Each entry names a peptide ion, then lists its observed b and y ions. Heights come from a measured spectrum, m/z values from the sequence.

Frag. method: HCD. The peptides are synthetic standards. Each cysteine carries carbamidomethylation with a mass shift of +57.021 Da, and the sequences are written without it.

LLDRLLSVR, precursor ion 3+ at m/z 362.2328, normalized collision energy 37
mz 175.119 intens 100 "y1"
mz 227.175 intens 6 "b2"
mz 274.187 intens 11 "y2"
mz 361.219 intens 41 "y3"
mz 372.248 intens 69 "y6^2"
mz 429.761 intens 42 "y7^2"
mz 474.303 intens 44 "y4"
mz 486.303 intens 59 "y8^2"
mz 498.303 intens 20 "b4"
mz 587.388 intens 52 "y5"
mz 611.388 intens 10 "b5"

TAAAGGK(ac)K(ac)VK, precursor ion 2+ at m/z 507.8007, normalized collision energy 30
mz 147.113 intens 4 "y1"
mz 173.092 intens 99 "b2"
mz 244.129 intens 73 "b3"
mz 315.166 intens 13 "b4"
mz 350.721 intens 17 "y6^2"
mz 385.214 intens 3 "b8^2"
mz 386.240 intens 20 "y7^2"
mz 421.758 intens 17 "y8^2"
mz 457.277 intens 1 "y9^2"
mz 586.392 intens 5 "y4"
mz 643.414 intens 20 "y5"
mz 700.435 intens 100 "y6"
mz 771.472 intens 66 "y7"
mz 842.509 intens 78 "y8"
mz 913.547 intens 4 "y9"

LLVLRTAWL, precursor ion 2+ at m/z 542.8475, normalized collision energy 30
mz 132.102 intens 15 "y1"
mz 227.175 intens 50 "b2"
mz 318.181 intens 8 "y2"
mz 326.244 intens 9 "b3"
mz 477.300 intens 3 "b8^2"
mz 595.429 intens 3 "b5"
mz 646.367 intens 11 "y5"
mz 759.451 intens 37 "y6"
mz 767.514 intens 28 "b7"
mz 858.520 intens 100 "y7"
mz 953.593 intens 21 "b8"
mz 971.604 intens 19 "y8"

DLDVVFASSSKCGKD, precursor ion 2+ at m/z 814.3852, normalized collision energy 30
mz 229.118 intens 21 "b2"
mz 262.140 intens 6 "y2"
mz 319.161 intens 5 "y3"
mz 344.145 intens 100 "b3"
mz 443.214 intens 71 "b4"
mz 479.192 intens 13 "y4"
mz 542.282 intens 27 "b5"
mz 543.748 intens 7 "y10^2"
mz 593.282 intens 9 "y11^2"
mz 642.816 intens 7 "y12^2"
mz 689.350 intens 7 "b6"
mz 694.319 intens 7 "y6"
mz 700.330 intens 7 "y13^2"
mz 781.351 intens 14 "y7"
mz 847.420 intens 5 "b8"
mz 868.383 intens 39 "y8"
mz 939.420 intens 42 "y9"
mz 1086.488 intens 79 "y10"
mz 1185.557 intens 39 "y11"

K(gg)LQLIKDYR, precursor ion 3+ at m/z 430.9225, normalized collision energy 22
mz 291.156 intens 9 "y4^2"
mz 338.182 intens 100 "y2"
mz 347.698 intens 6 "y5^2"
mz 356.229 intens 5 "b2"
mz 404.240 intens 12 "y6^2"
mz 453.209 intens 15 "y3"
mz 468.269 intens 23 "y7^2"
mz 477.293 intens 61 "b7^2"
mz 484.288 intens 8 "b3"
mz 524.811 intens 21 "y8^2"
mz 581.304 intens 27 "y4"
mz 597.372 intens 16 "b4"
mz 694.388 intens 6 "y5"
mz 710.456 intens 8 "b5"
mz 807.472 intens 3 "y6"
mz 935.531 intens 3 "y7"

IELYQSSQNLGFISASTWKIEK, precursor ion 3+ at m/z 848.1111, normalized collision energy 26
mz 147.113 intens 6 "y1"
mz 243.134 intens 100 "b2"
mz 276.155 intens 5 "y2"
mz 356.218 intens 54 "b3"
mz 389.239 intens 5 "y3"
mz 446.250 intens 3 "y7^2"
mz 481.769 intens 1 "y8^2"
mz 517.334 intens 5 "y4"
mz 519.281 intens 11 "b4"
mz 525.285 intens 6 "y9^2"
mz 581.827 intens 5 "y10^2"
mz 647.340 intens 9 "b5"
mz 655.361 intens 3 "y11^2"
mz 683.872 intens 5 "y12^2"
mz 703.414 intens 4 "y5"
mz 734.372 intens 3 "b6"
mz 740.414 intens 5 "y13^2"
mz 797.435 intens 10 "y14^2"
mz 804.461 intens 3 "y6"
mz 861.465 intens 11 "y15^2"
mz 891.493 intens 13 "y7"
mz 904.981 intens 32 "y16^2"
mz 948.497 intens 100 "y17^2"
mz 962.531 intens 8 "y8"
mz 1012.526 intens 78 "y18^2"
mz 1049.563 intens 25 "y9"
mz 1063.505 intens 4 "b9"
mz 1077.547 intens 3 "b19^2"
mz 1094.058 intens 71 "y19^2"
mz 1150.600 intens 58 "y20^2"
mz 1162.647 intens 11 "y10"
mz 1176.589 intens 3 "b10"
mz 1215.121 intens 10 "y21^2"
mz 1233.611 intens 5 "b11"
mz 1309.715 intens 5 "y11"
mz 1366.737 intens 20 "y12"
mz 1380.679 intens 4 "b12"
mz 1479.821 intens 4 "y13"
mz 1593.864 intens 4 "y14"